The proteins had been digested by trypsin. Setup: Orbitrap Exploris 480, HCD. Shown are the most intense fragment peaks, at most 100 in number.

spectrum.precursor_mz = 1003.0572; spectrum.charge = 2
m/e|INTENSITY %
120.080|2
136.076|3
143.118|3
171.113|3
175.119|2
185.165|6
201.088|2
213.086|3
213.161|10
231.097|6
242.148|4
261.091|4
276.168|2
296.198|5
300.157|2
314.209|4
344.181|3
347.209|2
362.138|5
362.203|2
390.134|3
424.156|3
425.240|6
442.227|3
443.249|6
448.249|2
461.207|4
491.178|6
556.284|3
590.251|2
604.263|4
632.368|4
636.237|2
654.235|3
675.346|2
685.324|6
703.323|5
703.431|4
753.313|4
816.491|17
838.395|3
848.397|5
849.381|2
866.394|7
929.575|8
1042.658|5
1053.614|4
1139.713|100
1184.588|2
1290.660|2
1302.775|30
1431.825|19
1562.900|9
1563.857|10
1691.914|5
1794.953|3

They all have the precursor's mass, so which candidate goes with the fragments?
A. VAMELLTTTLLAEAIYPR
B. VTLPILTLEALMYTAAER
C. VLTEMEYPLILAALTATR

C

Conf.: 99%
Assignments:
136.076 Imm-Y
175.119 y1
185.165 a2
213.086 int. TE-H2O
213.161 b2
231.097 int. TE
261.091 int. EM
276.168 y2
296.198 b3-H2O
314.209 b3
344.181 int. LTE
347.209 y3
362.138 int. TEM
390.134 int. EME
424.156 int. MEY
425.240 b4-H2O
443.249 b4
448.249 y4
491.178 int. TEME
556.284 b5-H2O
632.368 y6
685.324 b6-H2O
703.323 b6
816.491 y8
838.395 a7
848.397 b7-H2O
866.394 b7
929.575 y9
1042.658 y10
1139.713 y11
1302.775 y12
1431.825 y13
1691.914 y15